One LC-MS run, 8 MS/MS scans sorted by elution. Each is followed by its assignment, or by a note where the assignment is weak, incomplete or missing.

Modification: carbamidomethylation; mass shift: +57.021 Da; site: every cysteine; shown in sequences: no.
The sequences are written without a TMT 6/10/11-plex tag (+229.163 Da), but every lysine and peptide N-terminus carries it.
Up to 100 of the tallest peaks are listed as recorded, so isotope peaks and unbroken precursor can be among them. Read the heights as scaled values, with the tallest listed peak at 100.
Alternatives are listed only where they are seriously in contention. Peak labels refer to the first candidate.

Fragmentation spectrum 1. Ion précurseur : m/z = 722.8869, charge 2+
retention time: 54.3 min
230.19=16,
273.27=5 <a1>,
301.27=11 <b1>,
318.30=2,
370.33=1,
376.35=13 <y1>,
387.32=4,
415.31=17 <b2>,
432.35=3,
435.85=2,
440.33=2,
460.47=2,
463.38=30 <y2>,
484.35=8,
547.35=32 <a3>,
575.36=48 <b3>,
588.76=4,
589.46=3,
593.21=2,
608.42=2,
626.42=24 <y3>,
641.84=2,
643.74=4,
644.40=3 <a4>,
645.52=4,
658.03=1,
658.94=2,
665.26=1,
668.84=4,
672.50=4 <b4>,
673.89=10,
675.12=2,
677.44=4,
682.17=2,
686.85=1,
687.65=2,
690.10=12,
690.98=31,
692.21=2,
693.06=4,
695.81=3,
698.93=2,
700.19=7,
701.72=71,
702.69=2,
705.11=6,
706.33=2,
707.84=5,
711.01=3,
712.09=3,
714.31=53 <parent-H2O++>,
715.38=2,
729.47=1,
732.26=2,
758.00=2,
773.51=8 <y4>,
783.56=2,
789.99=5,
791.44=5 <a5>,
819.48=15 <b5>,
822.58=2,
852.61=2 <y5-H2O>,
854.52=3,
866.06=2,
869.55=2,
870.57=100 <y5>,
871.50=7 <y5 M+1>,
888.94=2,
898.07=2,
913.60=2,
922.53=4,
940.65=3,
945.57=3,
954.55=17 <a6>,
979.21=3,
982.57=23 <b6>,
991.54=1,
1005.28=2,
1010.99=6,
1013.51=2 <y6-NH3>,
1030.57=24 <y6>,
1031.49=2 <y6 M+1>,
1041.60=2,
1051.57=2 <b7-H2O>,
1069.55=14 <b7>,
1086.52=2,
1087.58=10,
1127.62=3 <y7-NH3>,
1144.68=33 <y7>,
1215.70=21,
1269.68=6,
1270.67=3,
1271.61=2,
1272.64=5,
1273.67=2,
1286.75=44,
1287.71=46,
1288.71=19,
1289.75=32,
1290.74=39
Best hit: ANCPFYSK
Probability correct: 0.99

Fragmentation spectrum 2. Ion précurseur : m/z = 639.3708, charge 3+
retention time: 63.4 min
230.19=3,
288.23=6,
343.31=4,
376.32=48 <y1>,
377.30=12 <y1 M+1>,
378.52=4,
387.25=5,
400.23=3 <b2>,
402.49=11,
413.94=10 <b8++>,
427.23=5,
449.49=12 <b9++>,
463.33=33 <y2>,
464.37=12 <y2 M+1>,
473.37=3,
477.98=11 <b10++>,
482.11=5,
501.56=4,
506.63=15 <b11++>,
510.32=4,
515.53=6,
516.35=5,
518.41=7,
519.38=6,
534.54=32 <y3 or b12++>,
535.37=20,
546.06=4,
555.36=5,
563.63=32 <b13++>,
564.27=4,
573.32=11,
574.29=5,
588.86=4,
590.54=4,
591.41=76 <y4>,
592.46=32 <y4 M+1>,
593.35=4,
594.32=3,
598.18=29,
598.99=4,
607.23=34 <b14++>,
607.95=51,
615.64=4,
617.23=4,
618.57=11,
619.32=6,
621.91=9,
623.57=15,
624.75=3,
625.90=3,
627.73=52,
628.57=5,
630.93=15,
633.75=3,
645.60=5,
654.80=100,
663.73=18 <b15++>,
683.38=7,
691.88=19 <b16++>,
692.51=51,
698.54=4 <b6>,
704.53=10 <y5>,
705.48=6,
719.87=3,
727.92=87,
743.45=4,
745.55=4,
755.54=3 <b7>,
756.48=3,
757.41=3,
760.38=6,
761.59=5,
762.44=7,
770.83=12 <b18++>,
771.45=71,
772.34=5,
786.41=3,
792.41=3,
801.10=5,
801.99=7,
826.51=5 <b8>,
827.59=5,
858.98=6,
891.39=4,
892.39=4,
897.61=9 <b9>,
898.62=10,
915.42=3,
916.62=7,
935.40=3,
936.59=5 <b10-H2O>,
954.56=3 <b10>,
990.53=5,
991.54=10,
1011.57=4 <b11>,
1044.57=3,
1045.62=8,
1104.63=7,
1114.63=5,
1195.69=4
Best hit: VAAGVAGAAGGGGSIGASK
Probability correct: 0.99

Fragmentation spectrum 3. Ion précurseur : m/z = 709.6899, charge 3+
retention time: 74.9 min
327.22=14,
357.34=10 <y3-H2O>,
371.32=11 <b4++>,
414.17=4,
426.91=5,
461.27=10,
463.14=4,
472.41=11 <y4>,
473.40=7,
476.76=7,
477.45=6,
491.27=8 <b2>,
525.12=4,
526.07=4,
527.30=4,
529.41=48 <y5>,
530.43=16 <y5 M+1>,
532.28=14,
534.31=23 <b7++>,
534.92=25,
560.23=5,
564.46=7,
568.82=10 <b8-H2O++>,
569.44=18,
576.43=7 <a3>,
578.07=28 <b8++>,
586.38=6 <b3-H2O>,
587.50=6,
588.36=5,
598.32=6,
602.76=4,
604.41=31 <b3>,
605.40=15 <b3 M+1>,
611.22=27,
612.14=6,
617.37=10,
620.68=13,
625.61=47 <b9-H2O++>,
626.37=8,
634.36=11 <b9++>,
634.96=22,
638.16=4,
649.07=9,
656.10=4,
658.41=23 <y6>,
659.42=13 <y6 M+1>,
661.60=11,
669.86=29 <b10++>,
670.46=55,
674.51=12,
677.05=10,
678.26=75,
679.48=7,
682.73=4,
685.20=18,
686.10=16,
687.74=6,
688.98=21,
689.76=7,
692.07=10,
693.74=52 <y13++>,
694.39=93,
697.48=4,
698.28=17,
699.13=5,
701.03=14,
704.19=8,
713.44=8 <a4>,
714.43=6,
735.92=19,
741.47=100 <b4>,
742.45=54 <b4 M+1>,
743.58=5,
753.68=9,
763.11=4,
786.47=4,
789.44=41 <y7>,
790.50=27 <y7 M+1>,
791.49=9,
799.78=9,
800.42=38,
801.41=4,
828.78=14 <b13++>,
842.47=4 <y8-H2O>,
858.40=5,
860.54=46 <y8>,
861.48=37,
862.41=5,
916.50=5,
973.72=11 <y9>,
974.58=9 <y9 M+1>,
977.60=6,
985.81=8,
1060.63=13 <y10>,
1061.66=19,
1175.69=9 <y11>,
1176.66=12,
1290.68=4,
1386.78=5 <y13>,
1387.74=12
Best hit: CTLHPNDSLAMEGPLSR
Probability correct: 0.99

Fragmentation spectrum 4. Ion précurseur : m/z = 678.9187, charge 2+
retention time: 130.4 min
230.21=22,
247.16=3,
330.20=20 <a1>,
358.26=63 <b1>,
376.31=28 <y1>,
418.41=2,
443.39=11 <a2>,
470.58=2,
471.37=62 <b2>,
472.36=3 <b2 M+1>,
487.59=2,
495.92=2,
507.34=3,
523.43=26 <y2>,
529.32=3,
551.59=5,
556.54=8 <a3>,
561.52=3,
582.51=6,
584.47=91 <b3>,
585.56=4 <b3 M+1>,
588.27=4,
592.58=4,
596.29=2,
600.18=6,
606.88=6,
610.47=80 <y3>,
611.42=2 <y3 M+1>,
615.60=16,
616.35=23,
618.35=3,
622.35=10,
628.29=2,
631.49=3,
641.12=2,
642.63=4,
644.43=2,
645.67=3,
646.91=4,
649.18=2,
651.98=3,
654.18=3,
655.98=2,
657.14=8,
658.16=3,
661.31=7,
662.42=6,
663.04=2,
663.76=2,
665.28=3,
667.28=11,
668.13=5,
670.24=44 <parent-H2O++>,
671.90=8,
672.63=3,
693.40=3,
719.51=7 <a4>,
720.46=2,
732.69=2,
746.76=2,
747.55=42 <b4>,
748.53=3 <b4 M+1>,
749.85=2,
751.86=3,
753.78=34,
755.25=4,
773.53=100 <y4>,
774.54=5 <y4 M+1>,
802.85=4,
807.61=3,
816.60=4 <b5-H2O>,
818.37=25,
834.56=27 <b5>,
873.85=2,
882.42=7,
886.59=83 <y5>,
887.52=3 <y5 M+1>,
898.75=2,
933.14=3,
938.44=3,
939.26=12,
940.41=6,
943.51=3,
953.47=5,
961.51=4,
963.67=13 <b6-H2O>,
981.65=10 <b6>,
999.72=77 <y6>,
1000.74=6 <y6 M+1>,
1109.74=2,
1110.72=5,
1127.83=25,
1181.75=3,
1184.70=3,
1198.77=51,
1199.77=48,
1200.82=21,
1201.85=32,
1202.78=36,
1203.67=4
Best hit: QLLYSFK
Probability correct: 0.99

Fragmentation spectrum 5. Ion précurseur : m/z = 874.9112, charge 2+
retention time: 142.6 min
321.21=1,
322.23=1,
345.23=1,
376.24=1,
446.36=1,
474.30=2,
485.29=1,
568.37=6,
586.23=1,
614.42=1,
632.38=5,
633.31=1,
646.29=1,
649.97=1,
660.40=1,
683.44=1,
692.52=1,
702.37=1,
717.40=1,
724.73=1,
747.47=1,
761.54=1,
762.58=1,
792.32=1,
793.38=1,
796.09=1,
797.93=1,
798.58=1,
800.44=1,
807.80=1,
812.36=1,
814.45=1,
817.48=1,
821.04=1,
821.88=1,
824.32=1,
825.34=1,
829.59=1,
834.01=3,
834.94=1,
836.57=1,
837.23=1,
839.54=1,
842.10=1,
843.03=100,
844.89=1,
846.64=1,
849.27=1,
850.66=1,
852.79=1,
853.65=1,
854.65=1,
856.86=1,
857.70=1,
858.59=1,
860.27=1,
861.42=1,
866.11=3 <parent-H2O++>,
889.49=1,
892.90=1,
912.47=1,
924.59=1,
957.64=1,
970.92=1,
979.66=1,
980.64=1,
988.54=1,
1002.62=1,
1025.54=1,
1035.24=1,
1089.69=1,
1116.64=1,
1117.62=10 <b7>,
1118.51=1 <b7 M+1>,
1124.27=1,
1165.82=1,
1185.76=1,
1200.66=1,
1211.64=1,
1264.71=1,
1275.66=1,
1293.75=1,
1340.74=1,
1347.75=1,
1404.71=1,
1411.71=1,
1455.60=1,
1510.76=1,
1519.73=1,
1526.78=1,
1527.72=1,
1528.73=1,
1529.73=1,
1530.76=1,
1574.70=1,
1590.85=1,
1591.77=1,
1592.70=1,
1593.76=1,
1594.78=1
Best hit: DEWTQLDM[+15.9949]FYR
Probability correct: 0.99

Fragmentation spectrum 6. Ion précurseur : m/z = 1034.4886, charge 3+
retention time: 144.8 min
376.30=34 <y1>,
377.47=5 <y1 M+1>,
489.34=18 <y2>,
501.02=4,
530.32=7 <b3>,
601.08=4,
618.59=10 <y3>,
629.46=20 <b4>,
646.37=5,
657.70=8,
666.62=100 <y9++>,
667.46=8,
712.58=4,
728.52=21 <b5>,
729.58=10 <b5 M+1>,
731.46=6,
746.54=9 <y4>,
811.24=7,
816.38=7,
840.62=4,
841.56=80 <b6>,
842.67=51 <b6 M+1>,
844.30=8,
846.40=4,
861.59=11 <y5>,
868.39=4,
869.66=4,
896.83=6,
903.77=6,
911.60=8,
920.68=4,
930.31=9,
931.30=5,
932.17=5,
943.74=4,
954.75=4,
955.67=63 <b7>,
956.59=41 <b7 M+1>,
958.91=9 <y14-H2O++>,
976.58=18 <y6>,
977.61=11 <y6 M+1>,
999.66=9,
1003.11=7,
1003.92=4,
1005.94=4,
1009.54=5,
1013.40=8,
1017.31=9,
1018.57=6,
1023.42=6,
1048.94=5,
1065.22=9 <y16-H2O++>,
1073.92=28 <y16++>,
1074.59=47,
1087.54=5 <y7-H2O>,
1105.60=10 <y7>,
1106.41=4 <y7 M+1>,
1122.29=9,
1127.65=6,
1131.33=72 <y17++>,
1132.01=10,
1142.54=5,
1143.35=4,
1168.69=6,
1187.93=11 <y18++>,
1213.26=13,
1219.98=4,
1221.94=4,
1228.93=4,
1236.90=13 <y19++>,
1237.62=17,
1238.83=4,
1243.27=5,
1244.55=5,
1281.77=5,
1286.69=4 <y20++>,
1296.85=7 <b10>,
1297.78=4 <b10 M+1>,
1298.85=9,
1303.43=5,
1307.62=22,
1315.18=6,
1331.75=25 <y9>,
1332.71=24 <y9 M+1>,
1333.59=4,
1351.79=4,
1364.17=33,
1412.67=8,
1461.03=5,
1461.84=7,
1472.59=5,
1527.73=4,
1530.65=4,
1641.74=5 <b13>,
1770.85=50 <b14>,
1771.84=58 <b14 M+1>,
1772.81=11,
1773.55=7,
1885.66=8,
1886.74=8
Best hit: GGWVVINPDEDDDEPEEDDQEIK
Probability correct: 0.99

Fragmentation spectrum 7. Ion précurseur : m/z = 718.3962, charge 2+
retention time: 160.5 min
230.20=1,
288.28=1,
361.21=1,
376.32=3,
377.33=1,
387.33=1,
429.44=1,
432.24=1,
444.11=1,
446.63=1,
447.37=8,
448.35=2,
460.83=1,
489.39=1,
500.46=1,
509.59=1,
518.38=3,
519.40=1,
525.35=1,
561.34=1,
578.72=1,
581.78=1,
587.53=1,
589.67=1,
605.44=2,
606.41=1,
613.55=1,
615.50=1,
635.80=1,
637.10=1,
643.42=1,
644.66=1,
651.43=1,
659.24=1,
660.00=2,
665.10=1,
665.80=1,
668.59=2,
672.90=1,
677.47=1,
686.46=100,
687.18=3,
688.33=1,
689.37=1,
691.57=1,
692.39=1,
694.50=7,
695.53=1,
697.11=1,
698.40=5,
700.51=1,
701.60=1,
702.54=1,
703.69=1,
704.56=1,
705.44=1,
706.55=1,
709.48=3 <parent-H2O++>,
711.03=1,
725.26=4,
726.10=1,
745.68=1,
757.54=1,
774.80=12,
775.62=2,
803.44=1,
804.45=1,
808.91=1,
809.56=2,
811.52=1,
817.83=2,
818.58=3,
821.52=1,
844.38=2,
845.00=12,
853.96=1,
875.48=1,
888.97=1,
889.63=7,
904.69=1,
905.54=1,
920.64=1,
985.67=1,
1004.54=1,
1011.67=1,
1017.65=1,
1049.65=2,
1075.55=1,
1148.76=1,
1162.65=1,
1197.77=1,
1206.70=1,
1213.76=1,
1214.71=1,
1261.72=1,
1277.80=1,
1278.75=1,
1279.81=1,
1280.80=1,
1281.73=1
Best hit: M[+15.9949]AEMLVELVR
Probability correct: 0.50
Alternative assignments: MAEM[+15.9949]LVELVR (0.10); anything else (0.40)

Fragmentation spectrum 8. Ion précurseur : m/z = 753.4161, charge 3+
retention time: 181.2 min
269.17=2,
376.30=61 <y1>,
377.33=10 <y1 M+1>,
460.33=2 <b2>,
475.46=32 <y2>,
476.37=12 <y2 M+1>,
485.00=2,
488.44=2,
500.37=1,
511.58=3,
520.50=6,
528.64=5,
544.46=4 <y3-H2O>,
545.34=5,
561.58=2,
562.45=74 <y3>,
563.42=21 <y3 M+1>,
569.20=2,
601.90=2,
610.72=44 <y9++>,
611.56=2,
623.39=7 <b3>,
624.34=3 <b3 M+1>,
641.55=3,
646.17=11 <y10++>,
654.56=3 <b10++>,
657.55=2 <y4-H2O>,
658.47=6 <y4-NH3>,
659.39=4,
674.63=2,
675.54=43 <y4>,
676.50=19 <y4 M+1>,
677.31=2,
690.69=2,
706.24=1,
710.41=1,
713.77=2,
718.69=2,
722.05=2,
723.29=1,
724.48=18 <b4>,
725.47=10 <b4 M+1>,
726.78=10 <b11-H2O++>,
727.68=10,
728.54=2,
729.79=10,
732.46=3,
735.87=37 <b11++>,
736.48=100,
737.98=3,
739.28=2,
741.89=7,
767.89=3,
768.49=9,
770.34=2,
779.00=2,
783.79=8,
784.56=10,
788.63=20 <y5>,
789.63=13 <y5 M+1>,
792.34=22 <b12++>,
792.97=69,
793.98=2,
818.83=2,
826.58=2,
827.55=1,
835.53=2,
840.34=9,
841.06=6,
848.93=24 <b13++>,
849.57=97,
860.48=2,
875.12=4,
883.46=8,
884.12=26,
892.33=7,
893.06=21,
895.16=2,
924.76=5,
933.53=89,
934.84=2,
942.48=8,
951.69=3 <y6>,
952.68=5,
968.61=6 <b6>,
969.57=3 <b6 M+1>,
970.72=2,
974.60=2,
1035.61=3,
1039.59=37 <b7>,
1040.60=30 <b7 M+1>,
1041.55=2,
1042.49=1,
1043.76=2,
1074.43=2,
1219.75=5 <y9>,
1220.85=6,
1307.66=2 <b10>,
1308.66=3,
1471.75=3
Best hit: VMYTPM[+15.9949]APGNYLISVK
Probability correct: 0.99

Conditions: The sample was obtained from Homo sapiens. Conditions of this sample: run type: fraction series; strain: Jurkat; material: cells; health: T-cell acute lymphoblastic leukemia cell line; time: 4 hours; tmt channels: vehicle (DMSO) x3, ALV1 1 µM, ALV2 1 µM; fraction: 16. Proteolysis was carried out with trypsin. MS/MS on Orbitrap Fusion Lumos, fragmentation by CID. Expect fragment mass errors of up to 0.5 m/z.